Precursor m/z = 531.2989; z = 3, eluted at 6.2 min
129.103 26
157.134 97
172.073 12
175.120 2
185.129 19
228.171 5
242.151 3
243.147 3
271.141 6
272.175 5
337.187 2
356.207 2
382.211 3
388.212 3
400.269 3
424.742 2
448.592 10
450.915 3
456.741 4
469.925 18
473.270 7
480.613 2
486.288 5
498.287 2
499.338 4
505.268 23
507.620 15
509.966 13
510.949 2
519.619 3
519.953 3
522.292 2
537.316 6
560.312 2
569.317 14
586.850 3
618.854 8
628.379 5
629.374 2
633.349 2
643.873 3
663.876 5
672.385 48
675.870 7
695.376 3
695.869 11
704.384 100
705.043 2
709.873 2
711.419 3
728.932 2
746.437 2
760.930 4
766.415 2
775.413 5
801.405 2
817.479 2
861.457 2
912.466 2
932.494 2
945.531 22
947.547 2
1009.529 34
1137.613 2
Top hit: AIGNVKPHM(+15.99)EVKPR
Estimated probability: 99%
Other possibilities: none
Modified residues: oxidation on M9; Chemical formula: C69H118N22O19S; Theoretical neutral mass: 1590.8664 Da; Mass error: +5.3 ppm; Explained intensity: 85%; Protein: Small ribosomal subunit protein uS7 (rpsG, A0A4P6HMJ3); Location: 65-78
Fragment assignments:
129.103 26 n/a
157.134 97 a2
172.073 12 internal GN
175.120 2 y1
185.129 19 b2
228.171 5 internal VK
242.151 3 b3
243.147 3 n/a
271.141 6 internal GNV
272.175 5 y2
337.187 2 n/a
356.207 2 n/a
382.211 3 n/a
388.212 3 y6++
400.269 3 y3
424.742 2 y7-CH4SO++
448.592 10 n/a
450.915 3 y11+++
456.741 4 y7++
469.925 18 y12+++
473.270 7 y8-CH4SO++
480.613 2 n/a
486.288 5 n/a
498.287 2 n/a
499.338 4 y4
505.268 23 y8++
507.620 15 y13+++
509.966 13 precursor-CH4SO+++
510.949 2 n/a
519.619 3 n/a
519.953 3 n/a
522.292 2 n/a
537.316 6 y9-CH4SO++
560.312 2 y9-H2O++
569.317 14 y9++
586.850 3 y10-CH4SO++
618.854 8 y10++
628.379 5 y5
629.374 2 n/a
633.349 2 n/a
643.873 3 y11-CH4SO++
663.876 5 n/a
672.385 48 y12-CH4SO++
675.870 7 y11++
695.376 3 y12-H2O++
695.869 11 y12-NH3++
704.384 100 y12++
705.043 2 n/a
709.873 2 n/a
711.419 3 y6-CH4SO
728.932 2 n/a
746.437 2 n/a
760.930 4 y13++
766.415 2 n/a
775.413 5 y6
801.405 2 n/a
817.479 2 b8
861.457 2 n/a
912.466 2 n/a
932.494 2 n/a
945.531 22 y8-CH4SO
947.547 2 n/a
1009.529 34 y8
1137.613 2 n/a

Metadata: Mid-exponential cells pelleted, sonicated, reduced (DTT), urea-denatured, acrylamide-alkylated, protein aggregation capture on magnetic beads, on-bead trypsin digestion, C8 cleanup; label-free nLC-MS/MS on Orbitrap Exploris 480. Sample details: material: cells; genotype: wild type; treatment: electron donor: ethanol; dose: 20 mM; medium: sulfate basal medium with cobalt and vitamin B12; time: mid-exponential phase. Cleaved with trypsin. MS instrument: Orbitrap Exploris 480 | fragmentation: HCD.